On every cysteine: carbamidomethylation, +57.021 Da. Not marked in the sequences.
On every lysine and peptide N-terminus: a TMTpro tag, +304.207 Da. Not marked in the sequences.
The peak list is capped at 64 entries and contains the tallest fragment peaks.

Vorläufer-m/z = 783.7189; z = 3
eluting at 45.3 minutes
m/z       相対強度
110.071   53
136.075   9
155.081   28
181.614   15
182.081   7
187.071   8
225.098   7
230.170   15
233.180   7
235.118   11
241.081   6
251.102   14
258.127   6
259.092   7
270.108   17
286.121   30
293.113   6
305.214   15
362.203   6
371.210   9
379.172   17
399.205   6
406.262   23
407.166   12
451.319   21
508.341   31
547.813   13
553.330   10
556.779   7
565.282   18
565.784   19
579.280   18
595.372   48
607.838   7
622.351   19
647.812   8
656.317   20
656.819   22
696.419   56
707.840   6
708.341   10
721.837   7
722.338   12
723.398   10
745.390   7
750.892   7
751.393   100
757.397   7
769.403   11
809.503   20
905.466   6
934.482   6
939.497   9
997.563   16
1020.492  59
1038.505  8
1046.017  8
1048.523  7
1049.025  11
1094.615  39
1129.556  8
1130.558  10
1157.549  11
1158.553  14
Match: TFS[Phospho]EPGDHPGMLTSGK
Confidence: 99%
PTMs: phosphorylation on S3
Molecular formula: C87[13C]14H160N21[15N]4O34PS
Theoretical neutral mass: 2348.1369 Da
Mass error: -0.9 ppm
Bond coverage: 10 of 15
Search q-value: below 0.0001
Protein match: Uridine-cytidine kinase 1 (UCK1, Q9HA47)
Protein positions: 251-266
Measured neutral mass: 2348.135 Da
Peak assignments:
451.319,y1
508.341,y2
595.372,y3
696.419,y4
809.503,y5
997.563,y7
1094.615,y8
547.813,y8 2+
750.892,y12 2+
406.262,b1
553.330,b2
622.351,b3-H3PO4
751.393,b4-H3PO4
905.466,b6-H3PO4
1020.492,b7-H3PO4
1157.549,b8-H3PO4
579.280,b8-H3PO4 2+
656.317,b10-H3PO4 2+
721.837,b11-H3PO4 2+
155.081,internal PG
235.118,internal HP
270.108,internal PGD
286.121,internal PGM
399.205,internal PGML
407.166,internal PGDH
110.071,immonium H
305.214,whole tag
656.819,b10-H3PO4 2+ M+1
1158.553,b8-H3PO4 M+1

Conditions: Sample origin: Homo sapiens. The sample: strain: RPE1; material: cells; tmt mix: wild type and Cdh1 mutant, barasertib and untreated. Digestion was done with trypsin. Mass spectrometer: Orbitrap Eclipse. Fragmentation method: HCD.